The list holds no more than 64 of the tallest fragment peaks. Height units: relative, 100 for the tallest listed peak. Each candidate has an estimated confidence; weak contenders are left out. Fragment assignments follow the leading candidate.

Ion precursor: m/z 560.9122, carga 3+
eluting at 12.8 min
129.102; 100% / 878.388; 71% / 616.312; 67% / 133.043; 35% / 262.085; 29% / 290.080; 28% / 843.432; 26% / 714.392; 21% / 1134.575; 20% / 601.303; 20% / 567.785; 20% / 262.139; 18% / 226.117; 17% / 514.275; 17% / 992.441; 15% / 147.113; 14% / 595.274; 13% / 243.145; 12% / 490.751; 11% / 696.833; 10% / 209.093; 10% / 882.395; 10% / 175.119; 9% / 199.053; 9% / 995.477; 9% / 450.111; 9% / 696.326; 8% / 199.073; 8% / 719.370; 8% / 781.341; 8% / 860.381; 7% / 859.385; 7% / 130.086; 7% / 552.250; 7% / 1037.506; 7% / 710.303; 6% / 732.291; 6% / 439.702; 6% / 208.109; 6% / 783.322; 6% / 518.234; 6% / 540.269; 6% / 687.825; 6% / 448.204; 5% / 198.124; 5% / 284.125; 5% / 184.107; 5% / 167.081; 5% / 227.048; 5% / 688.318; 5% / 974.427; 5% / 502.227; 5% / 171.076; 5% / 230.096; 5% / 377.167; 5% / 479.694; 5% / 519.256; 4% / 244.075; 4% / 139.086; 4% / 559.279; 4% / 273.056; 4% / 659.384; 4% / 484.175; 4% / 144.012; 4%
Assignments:
175.119 → y1
514.275 → y4
601.303 → y5
714.392 → y6
843.432 → y7
490.751 → y8++
1037.506 → y9
519.256 → y9++
1134.575 → y10
567.785 → y10++
616.312 → y11++
696.326 → y12++
290.080 → b2
450.111 → b3
484.175 → b8++
559.279 → y10-NH3++
687.825 → y12-NH3++
133.043 → a1
262.085 → a2
518.234 → internal PPGHE
696.833 → y12++ isotope
Candidate: C(+57.02)EC(+57.02)PPGHELSPNQR
Chance of being right: 99%
PTMs: carbamidomethylation on C1 and carbamidomethylation on C3
Monoisotopic mass: 1679.7144 Da
Precursor error: +0.2 ppm
Intensity explained: 43%
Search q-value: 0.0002
Neutral mass: 1679.715 Da
Order not shown by the fragments: C1-E2, P11-Q13

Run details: Cleavage enzyme: trypsin. The measurements were made on Q Exactive HF.